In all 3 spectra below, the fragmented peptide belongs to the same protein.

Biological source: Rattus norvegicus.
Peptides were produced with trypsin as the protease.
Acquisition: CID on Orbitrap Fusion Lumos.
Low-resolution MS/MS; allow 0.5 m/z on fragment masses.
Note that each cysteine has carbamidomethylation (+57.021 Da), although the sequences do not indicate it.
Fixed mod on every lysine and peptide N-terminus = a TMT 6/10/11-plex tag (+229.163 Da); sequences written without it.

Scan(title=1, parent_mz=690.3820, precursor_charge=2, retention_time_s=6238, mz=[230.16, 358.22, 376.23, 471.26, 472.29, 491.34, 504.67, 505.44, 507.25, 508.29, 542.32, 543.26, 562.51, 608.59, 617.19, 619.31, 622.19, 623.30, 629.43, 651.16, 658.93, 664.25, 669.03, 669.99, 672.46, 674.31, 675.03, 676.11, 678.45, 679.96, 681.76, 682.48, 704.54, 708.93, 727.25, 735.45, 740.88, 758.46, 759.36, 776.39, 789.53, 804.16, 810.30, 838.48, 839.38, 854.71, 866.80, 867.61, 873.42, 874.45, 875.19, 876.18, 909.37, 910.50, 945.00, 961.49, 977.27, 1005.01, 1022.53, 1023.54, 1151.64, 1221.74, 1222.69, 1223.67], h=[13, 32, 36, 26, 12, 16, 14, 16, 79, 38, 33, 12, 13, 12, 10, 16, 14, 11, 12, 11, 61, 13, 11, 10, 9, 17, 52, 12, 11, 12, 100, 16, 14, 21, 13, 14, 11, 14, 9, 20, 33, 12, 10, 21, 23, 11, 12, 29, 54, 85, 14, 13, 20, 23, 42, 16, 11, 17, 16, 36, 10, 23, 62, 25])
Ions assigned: y1 376.23 | y2 507.25 | y3 622.19 | y5 838.48 | y6 909.37 | y7 1022.53 | b1 358.22 | b2 471.26 | b3 542.32 | b4 629.43 | b5 758.46 | b6 873.42 | p-H2O++ 681.76 | b3 M+1 543.26
Best hit: QLASEDMK (confidence 99%)

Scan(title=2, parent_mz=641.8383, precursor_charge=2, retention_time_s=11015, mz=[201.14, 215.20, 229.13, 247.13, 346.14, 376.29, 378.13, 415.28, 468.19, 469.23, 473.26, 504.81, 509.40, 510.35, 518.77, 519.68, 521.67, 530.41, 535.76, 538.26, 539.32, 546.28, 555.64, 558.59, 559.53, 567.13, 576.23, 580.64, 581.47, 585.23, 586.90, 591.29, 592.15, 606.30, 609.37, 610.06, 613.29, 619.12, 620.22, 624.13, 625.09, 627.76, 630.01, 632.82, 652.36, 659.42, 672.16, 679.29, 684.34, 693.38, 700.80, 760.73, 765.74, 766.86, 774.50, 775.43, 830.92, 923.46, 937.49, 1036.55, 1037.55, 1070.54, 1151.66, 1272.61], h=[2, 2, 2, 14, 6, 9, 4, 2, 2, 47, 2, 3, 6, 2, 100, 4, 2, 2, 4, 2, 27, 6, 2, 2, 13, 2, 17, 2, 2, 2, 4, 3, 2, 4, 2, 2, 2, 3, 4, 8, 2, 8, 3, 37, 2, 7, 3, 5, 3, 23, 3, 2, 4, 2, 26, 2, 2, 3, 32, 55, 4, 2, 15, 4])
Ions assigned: y2 247.13 | y3 346.14 | y4 509.40 | b3 546.28 | b4 659.42 | b5 774.50 | b6 937.49 | b7 1036.55 | b8 1151.66 | y5-H2O 606.30 | p-H2O++ 632.82 | y4 M+1 510.35 | b5 M+1 775.43 | b7 M+1 1037.55
Best hit: STQLDYVDL (confidence 99%)

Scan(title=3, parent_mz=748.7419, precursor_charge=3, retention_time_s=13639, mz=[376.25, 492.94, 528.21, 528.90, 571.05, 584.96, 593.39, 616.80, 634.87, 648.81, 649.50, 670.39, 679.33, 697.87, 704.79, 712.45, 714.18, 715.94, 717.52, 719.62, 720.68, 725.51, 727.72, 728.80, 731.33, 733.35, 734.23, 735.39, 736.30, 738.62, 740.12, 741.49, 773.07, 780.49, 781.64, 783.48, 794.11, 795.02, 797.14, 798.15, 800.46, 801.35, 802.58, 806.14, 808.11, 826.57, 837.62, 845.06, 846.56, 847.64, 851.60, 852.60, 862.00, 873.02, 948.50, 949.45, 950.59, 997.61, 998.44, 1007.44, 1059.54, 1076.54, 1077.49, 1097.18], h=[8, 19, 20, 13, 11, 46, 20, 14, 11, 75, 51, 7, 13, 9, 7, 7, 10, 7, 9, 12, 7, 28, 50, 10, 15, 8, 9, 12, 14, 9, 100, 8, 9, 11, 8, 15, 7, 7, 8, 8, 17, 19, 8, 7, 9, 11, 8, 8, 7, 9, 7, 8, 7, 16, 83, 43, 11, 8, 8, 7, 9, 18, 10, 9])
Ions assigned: y5 679.33 | y8 948.50 | y9 1076.54 | y14++ 826.57 | b3 593.39 | b5 837.62 | b6++ 492.94 | b7++ 528.21 | b8++ 584.96 | b9++ 648.81 | b10++ 697.87 | b12++ 783.48 | y9-NH3 1059.54 | a4 712.45 | y8 M+1 949.45 | y9 M+1 1077.49
Best hit: IIHFPM[Oxidation]ALQPGDIFFPR (confidence 99%)

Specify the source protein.
3-alpha-hydroxysteroid dehydrogenase (Akr1c9, P23457).

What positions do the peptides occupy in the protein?
STQLDYVDL (105-113), IIHFPMALQPGDIFFPR (115-131), QLASEDMK (287-294).

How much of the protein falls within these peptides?
covered=34; length=322 residues; coverage=11%